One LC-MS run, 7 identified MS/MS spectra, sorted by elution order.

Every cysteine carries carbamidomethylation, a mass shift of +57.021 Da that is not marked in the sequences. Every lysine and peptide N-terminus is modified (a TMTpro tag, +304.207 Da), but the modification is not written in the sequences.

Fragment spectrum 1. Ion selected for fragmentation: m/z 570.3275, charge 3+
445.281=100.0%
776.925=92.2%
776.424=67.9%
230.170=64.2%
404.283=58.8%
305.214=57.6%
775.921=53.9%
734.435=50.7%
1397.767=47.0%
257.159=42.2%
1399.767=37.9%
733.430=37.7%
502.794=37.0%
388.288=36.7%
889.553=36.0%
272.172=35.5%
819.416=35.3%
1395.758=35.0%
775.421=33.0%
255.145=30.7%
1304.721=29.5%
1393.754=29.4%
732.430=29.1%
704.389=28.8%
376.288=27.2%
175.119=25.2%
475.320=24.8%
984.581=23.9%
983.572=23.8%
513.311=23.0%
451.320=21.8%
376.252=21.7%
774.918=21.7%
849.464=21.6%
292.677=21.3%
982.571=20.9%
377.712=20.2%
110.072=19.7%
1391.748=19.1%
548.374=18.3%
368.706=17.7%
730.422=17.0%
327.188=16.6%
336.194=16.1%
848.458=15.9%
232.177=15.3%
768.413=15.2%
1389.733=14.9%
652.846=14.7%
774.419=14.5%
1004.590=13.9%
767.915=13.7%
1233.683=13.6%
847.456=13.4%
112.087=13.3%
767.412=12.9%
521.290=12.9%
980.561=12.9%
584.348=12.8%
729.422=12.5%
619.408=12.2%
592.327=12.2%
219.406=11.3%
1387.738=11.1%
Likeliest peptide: VANDDGGAKPR as its M+1 isotope (very high)
Fragment ions:
445.281=100.0% y6^2
776.925=92.2% ?
776.424=67.9% ?
230.170=64.2% ?
404.283=58.8% b1
305.214=57.6% cleaved tag
775.921=53.9% ?
734.435=50.7% ?
1397.767=47.0% ?
257.159=42.2% ?
1399.767=37.9% ?
733.430=37.7% ?
502.794=37.0% y7^2
388.288=36.7% ?
889.553=36.0% y6
272.172=35.5% y2
819.416=35.3% b5
1395.758=35.0% ?
775.421=33.0% ?
255.145=30.7% y2-NH3
1304.721=29.5% ?
1393.754=29.4% ?
732.430=29.1% ?
704.389=28.8% b4
376.288=27.2% a1
175.119=25.2% y1
475.320=24.8% b2
984.581=23.9% ?
983.572=23.8% ?
513.311=23.0% ?
451.320=21.8% ?
376.252=21.7% ?
774.918=21.7% ?
849.464=21.6% ?
292.677=21.3% ?
982.571=20.9% ?
377.712=20.2% ?
110.072=19.7% ?
1391.748=19.1% ?
548.374=18.3% ?
368.706=17.7% ?
730.422=17.0% ?
327.188=16.6% ?
336.194=16.1% ?
848.458=15.9% ?
232.177=15.3% ?
768.413=15.2% ?
1389.733=14.9% ?
652.846=14.7% y10^2
774.419=14.5% ?
1004.590=13.9% ?
767.915=13.7% ?
1233.683=13.6% ?
847.456=13.4% ?
112.087=13.3% immonium R-NH3
767.412=12.9% ?
521.290=12.9% ?
980.561=12.9% ?
584.348=12.8% ?
729.422=12.5% ?
619.408=12.2% ?
592.327=12.2% ?
219.406=11.3% ?
1387.738=11.1% ?

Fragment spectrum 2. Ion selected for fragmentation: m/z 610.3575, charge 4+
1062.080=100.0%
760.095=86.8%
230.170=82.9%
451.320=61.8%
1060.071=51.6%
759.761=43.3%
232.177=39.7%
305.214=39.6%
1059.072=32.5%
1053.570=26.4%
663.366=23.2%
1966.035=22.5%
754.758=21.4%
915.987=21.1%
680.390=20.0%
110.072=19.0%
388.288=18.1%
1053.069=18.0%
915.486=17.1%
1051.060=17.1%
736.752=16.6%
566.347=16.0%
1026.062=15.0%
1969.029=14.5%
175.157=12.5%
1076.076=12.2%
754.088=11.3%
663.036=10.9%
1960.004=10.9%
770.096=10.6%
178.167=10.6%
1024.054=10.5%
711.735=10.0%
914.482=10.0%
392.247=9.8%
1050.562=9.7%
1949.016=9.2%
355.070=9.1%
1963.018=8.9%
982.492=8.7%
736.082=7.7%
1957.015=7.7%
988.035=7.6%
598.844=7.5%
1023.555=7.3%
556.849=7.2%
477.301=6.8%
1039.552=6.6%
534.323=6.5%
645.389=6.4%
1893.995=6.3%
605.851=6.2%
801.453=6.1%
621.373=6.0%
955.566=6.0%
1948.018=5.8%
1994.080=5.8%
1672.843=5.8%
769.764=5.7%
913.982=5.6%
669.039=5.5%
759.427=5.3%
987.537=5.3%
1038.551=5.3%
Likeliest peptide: SKENEEKNDK as its M+1 isotope (very high)
Fragment ions:
1062.080=100.0% ?
760.095=86.8% ?
230.170=82.9% ?
451.320=61.8% y1
1060.071=51.6% ?
759.761=43.3% ?
232.177=39.7% ?
305.214=39.6% cleaved tag
1059.072=32.5% ?
1053.570=26.4% ?
663.366=23.2% b6^2
1966.035=22.5% ?
754.758=21.4% ?
915.987=21.1% ?
680.390=20.0% y3
110.072=19.0% ?
388.288=18.1% ?
1053.069=18.0% ?
915.486=17.1% ?
1051.060=17.1% ?
736.752=16.6% ?
566.347=16.0% y2
1026.062=15.0% ?
1969.029=14.5% ?
175.157=12.5% ?
1076.076=12.2% ?
754.088=11.3% ?
663.036=10.9% b9^3
1960.004=10.9% ?
770.096=10.6% ?
178.167=10.6% ?
1024.054=10.5% ?
711.735=10.0% ?
914.482=10.0% ?
392.247=9.8% b1
1050.562=9.7% ?
1949.016=9.2% ?
355.070=9.1% ?
1963.018=8.9% ?
982.492=8.7% ?
736.082=7.7% ?
1957.015=7.7% ?
988.035=7.6% ?
598.844=7.5% b5^2
1023.555=7.3% ?
556.849=7.2% y4^2
477.301=6.8% b3^2
1039.552=6.6% ?
534.323=6.5% b4^2
645.389=6.4% ?
1893.995=6.3% ?
605.851=6.2% prec-NH3^4
801.453=6.1% ?
621.373=6.0% y5^2
955.566=6.0% ?
1948.018=5.8% ?
1994.080=5.8% ?
1672.843=5.8% ?
769.764=5.7% ?
913.982=5.6% ?
669.039=5.5% ?
759.427=5.3% ?
987.537=5.3% ?
1038.551=5.3% ?

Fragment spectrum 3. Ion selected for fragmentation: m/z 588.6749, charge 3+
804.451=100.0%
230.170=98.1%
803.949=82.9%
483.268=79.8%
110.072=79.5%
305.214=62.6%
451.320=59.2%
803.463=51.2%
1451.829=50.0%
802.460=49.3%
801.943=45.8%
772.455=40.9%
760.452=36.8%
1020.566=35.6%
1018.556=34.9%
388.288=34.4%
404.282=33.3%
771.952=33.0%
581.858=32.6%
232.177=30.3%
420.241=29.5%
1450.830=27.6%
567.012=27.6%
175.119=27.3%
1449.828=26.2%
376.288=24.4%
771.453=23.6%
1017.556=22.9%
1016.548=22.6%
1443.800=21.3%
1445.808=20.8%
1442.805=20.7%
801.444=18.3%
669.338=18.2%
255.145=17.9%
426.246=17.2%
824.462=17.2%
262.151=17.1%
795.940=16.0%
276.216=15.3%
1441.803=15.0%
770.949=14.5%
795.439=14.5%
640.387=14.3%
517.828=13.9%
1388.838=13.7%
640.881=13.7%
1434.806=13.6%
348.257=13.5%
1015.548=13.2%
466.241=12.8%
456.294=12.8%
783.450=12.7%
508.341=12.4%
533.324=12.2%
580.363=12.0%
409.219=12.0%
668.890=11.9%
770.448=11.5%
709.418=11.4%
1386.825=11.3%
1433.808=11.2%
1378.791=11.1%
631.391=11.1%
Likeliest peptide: VEQKGEGPGPR as its M+2 isotope (very high)
Fragment ions:
804.451=100.0% ?
230.170=98.1% ?
803.949=82.9% ?
483.268=79.8% y5
110.072=79.5% ?
305.214=62.6% cleaved tag
451.320=59.2% ?
803.463=51.2% ?
1451.829=50.0% ?
802.460=49.3% ?
801.943=45.8% ?
772.455=40.9% ?
760.452=36.8% ?
1020.566=35.6% ?
1018.556=34.9% ?
388.288=34.4% ?
404.282=33.3% b1
771.952=33.0% ?
581.858=32.6% ?
232.177=30.3% ?
420.241=29.5% ?
1450.830=27.6% ?
567.012=27.6% ?
175.119=27.3% y1
1449.828=26.2% ?
376.288=24.4% a1
771.453=23.6% ?
1017.556=22.9% ?
1016.548=22.6% ?
1443.800=21.3% ?
1445.808=20.8% ?
1442.805=20.7% ?
801.444=18.3% ?
669.338=18.2% y7
255.145=17.9% y2-NH3
426.246=17.2% y4
824.462=17.2% ?
262.151=17.1% ?
795.940=16.0% ?
276.216=15.3% ?
1441.803=15.0% ?
770.949=14.5% ?
795.439=14.5% ?
640.387=14.3% b6^2
517.828=13.9% ?
1388.838=13.7% ?
640.881=13.7% ?
1434.806=13.6% b8 13C
348.257=13.5% ?
1015.548=13.2% ?
466.241=12.8% y5-NH3
456.294=12.8% ?
783.450=12.7% ?
508.341=12.4% ?
533.324=12.2% b2
580.363=12.0% ?
409.219=12.0% y4-NH3
668.890=11.9% b7^2
770.448=11.5% ?
709.418=11.4% ?
1386.825=11.3% ?
1433.808=11.2% b8
1378.791=11.1% ?
631.391=11.1% ?

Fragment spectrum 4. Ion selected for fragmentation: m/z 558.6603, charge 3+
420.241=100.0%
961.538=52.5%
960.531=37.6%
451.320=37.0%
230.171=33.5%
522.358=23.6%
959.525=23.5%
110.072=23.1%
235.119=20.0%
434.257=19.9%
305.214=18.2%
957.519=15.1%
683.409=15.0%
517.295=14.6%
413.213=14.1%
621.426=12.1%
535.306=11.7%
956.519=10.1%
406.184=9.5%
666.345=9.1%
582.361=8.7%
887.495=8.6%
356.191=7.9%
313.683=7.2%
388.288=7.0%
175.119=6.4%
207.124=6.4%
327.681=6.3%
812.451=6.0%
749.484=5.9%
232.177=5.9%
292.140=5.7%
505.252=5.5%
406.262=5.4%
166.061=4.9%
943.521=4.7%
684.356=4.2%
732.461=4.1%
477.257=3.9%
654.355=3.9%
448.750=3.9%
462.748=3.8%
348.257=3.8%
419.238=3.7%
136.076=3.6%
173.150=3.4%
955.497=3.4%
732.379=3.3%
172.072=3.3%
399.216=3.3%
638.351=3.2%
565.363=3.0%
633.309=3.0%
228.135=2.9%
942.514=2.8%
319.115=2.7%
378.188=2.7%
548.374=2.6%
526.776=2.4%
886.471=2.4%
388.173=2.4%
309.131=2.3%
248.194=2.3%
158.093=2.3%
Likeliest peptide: DPHGNVQVAK as its M+1 isotope (very high)
Fragment ions:
420.241=100.0% b1
961.538=52.5% ?
960.531=37.6% ?
451.320=37.0% y1
230.171=33.5% ?
522.358=23.6% y2
959.525=23.5% ?
110.072=23.1% immonium H
235.119=20.0% ?
434.257=19.9% ?
305.214=18.2% cleaved tag
957.519=15.1% ?
683.409=15.0% ?
517.295=14.6% b2
413.213=14.1% b5^2
621.426=12.1% y3
535.306=11.7% ?
956.519=10.1% ?
406.184=9.5% PHGN internal
666.345=9.1% ?
582.361=8.7% ?
887.495=8.6% ?
356.191=7.9% b4^2
313.683=7.2% ?
388.288=7.0% ?
175.119=6.4% ?
207.124=6.4% ?
327.681=6.3% b3^2
812.451=6.0% ?
749.484=5.9% y4
232.177=5.9% ?
292.140=5.7% PHG internal
505.252=5.5% PHGNV internal
406.262=5.4% ?
166.061=4.9% ?
943.521=4.7% ?
684.356=4.2% ?
732.461=4.1% y4-NH3
477.257=3.9% ?
654.355=3.9% b3
448.750=3.9% ?
462.748=3.8% b6^2
348.257=3.8% ?
419.238=3.7% ?
136.076=3.6% ?
173.150=3.4% ?
955.497=3.4% ?
732.379=3.3% ?
172.072=3.3% ?
399.216=3.3% ?
638.351=3.2% ?
565.363=3.0% ?
633.309=3.0% PHGNVQ internal
228.135=2.9% ?
942.514=2.8% ?
319.115=2.7% ?
378.188=2.7% ?
548.374=2.6% ?
526.776=2.4% b7^2
886.471=2.4% ?
388.173=2.4% ?
309.131=2.3% HGN internal
248.194=2.3% ?
158.093=2.3% ?

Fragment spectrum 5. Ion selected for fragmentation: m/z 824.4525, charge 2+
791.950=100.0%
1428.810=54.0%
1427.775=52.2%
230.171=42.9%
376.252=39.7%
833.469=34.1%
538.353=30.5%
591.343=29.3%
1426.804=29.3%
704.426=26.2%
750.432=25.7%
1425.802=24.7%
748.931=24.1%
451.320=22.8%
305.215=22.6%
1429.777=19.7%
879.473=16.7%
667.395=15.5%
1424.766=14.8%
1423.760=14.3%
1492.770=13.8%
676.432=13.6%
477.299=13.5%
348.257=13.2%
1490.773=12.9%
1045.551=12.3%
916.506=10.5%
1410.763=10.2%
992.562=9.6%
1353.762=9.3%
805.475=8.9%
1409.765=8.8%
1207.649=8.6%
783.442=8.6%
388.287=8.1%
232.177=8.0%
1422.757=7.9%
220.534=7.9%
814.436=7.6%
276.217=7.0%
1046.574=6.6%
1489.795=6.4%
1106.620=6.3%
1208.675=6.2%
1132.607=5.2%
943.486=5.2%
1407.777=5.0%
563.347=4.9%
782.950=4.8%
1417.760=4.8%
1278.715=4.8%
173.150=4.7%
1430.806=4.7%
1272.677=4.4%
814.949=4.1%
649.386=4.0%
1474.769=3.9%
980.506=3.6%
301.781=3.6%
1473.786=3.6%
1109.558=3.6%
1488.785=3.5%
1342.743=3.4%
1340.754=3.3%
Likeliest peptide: ATNLEM[Oxidation]ESK as its M+1 isotope (very high)
Fragment ions:
791.950=100.0% prec-CH4SO^2
1428.810=54.0% ?
1427.775=52.2% ?
230.171=42.9% ?
376.252=39.7% b1
833.469=34.1% b5
538.353=30.5% y2
591.343=29.3% b3
1426.804=29.3% ?
704.426=26.2% b4
750.432=25.7% y4-CH4SO
1425.802=24.7% ?
748.931=24.1% ?
451.320=22.8% y1
305.215=22.6% cleaved tag
1429.777=19.7% ?
879.473=16.7% y5-CH4SO
667.395=15.5% y3
1424.766=14.8% ?
1423.760=14.3% ?
1492.770=13.8% ?
676.432=13.6% a4
477.299=13.5% b2
348.257=13.2% a1
1490.773=12.9% ?
1045.551=12.3% b7-CH4SO
916.506=10.5% b6-CH4SO
1410.763=10.2% ?
992.562=9.6% y6-CH4SO
1353.762=9.3% ?
805.475=8.9% a5
1409.765=8.8% ?
1207.649=8.6% y8-CH4SO
783.442=8.6% ?
388.287=8.1% ?
232.177=8.0% ?
1422.757=7.9% ?
220.534=7.9% ?
814.436=7.6% y4
276.217=7.0% ?
1046.574=6.6% ?
1489.795=6.4% ?
1106.620=6.3% ?
1208.675=6.2% ?
1132.607=5.2% ?
943.486=5.2% ?
1407.777=5.0% ?
563.347=4.9% a3
782.950=4.8% ?
1417.760=4.8% ?
1278.715=4.8% ?
173.150=4.7% ?
1430.806=4.7% ?
1272.677=4.4% ?
814.949=4.1% prec-H2O^2
649.386=4.0% y3-H2O
1474.769=3.9% ?
980.506=3.6% b6
301.781=3.6% ?
1473.786=3.6% ?
1109.558=3.6% ?
1488.785=3.5% ?
1342.743=3.4% ?
1340.754=3.3% ?

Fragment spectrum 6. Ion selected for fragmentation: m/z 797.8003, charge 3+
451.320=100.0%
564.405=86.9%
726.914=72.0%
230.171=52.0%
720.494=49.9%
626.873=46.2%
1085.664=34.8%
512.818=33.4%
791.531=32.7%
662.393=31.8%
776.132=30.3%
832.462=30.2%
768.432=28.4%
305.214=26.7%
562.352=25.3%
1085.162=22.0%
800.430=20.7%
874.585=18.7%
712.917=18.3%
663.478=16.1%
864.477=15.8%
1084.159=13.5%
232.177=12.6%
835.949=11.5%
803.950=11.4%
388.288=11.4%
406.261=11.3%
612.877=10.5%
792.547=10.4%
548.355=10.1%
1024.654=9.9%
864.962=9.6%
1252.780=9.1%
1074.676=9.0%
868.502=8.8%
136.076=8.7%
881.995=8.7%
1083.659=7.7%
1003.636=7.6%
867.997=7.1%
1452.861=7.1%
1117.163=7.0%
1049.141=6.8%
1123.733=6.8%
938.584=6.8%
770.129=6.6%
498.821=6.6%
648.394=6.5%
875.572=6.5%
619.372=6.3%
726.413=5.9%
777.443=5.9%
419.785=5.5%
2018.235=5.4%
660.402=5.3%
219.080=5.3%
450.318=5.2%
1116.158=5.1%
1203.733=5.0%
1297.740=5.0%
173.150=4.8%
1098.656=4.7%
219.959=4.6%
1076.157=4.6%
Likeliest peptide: TKGEVEAEM[Oxidation]AGVLK as its M+1 isotope (very high)
Fragment ions:
451.320=100.0% y1
564.405=86.9% y2
726.914=72.0% b8^2
230.171=52.0% ?
720.494=49.9% y4
626.873=46.2% b6^2
1085.664=34.8% ?
512.818=33.4% b4^2
791.531=32.7% y5
662.393=31.8% b7^2
776.132=30.3% prec-CH4SO^3
832.462=30.2% ?
768.432=28.4% ?
305.214=26.7% cleaved tag
562.352=25.3% b5^2
1085.162=22.0% ?
800.430=20.7% b9^2
874.585=18.7% ?
712.917=18.3% ?
663.478=16.1% y3
864.477=15.8% ?
1084.159=13.5% ?
232.177=12.6% ?
835.949=11.5% b10^2
803.950=11.4% ?
388.288=11.4% ?
406.261=11.3% b1
612.877=10.5% ?
792.547=10.4% ?
548.355=10.1% ?
1024.654=9.9% ?
864.962=9.6% ?
1252.780=9.1% ?
1074.676=9.0% ?
868.502=8.8% ?
136.076=8.7% ?
881.995=8.7% ?
1083.659=7.7% ?
1003.636=7.6% ?
867.997=7.1% ?
1452.861=7.1% ?
1117.163=7.0% ?
1049.141=6.8% ?
1123.733=6.8% ?
938.584=6.8% ?
770.129=6.6% ?
498.821=6.6% ?
648.394=6.5% ?
875.572=6.5% ?
619.372=6.3% KGE internal
726.413=5.9% ?
777.443=5.9% ?
419.785=5.5% b2^2
2018.235=5.4% ?
660.402=5.3% ?
219.080=5.3% M[Oxidation]A internal
450.318=5.2% ?
1116.158=5.1% ?
1203.733=5.0% ?
1297.740=5.0% ?
173.150=4.8% ?
1098.656=4.7% ?
219.959=4.6% ?
1076.157=4.6% ?

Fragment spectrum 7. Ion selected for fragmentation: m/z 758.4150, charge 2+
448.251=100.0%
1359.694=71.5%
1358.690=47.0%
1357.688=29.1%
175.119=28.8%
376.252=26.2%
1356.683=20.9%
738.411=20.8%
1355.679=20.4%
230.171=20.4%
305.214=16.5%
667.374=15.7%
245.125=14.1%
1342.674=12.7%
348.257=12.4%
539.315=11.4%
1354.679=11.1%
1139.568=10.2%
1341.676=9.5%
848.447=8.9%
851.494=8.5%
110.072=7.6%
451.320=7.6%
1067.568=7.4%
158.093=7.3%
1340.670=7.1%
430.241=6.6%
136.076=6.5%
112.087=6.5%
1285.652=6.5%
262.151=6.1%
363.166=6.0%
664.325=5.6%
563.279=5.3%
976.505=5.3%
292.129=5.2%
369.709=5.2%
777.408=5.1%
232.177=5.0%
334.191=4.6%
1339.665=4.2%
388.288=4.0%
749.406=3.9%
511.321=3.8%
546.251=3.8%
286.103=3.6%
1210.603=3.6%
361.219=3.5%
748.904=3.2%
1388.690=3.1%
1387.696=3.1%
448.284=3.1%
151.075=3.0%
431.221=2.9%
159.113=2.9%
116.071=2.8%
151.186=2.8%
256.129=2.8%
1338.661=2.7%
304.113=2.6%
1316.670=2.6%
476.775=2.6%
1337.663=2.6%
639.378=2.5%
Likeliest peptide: AYQALTDSVSR as its M+1 isotope (very high)
Fragment ions:
448.251=100.0% y4
1359.694=71.5% ?
1358.690=47.0% ?
1357.688=29.1% ?
175.119=28.8% y1
376.252=26.2% b1
1356.683=20.9% ?
738.411=20.8% b4
1355.679=20.4% ?
230.171=20.4% ?
305.214=16.5% cleaved tag
667.374=15.7% b3
245.125=14.1% y2-NH3
1342.674=12.7% ?
348.257=12.4% a1
539.315=11.4% b2
1354.679=11.1% ?
1139.568=10.2% y10
1341.676=9.5% ?
848.447=8.9% y8
851.494=8.5% b5
110.072=7.6% ?
451.320=7.6% ?
1067.568=7.4% b7
158.093=7.3% y1-NH3
1340.670=7.1% ?
430.241=6.6% y4-H2O
136.076=6.5% immonium Y
112.087=6.5% immonium R-NH3
1285.652=6.5% ?
262.151=6.1% y2
363.166=6.0% YQA internal
664.325=5.6% y6
563.279=5.3% y5
976.505=5.3% y9
292.129=5.2% YQ internal
369.709=5.2% ?
777.408=5.1% y7
232.177=5.0% ?
334.191=4.6% ?
1339.665=4.2% ?
388.288=4.0% ?
749.406=3.9% prec-H2O^2 13C
511.321=3.8% a2
546.251=3.8% y5-NH3
286.103=3.6% TDS-H2O internal
1210.603=3.6% ?
361.219=3.5% y3
748.904=3.2% prec-H2O^2
1388.690=3.1% ?
1387.696=3.1% ?
448.284=3.1% ?
151.075=3.0% ?
431.221=2.9% y4-NH3
159.113=2.9% ?
116.071=2.8% ?
151.186=2.8% ?
256.129=2.8% ?
1338.661=2.7% ?
304.113=2.6% TDS internal
1316.670=2.6% ?
476.775=2.6% ?
1337.663=2.6% ?
639.378=2.5% a3

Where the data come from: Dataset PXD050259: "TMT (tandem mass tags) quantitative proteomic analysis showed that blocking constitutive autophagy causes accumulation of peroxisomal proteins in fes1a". The sample material stems from Arabidopsis thaliana. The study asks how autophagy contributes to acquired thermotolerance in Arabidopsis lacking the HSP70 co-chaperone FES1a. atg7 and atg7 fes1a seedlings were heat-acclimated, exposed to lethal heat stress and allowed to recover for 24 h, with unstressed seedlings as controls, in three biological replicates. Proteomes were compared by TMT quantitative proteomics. Sample details: material: seedlings; medium: MS solid medium. Protease for the digest: trypsin. Fragmentation: HCD; instrument: Q Exactive HF.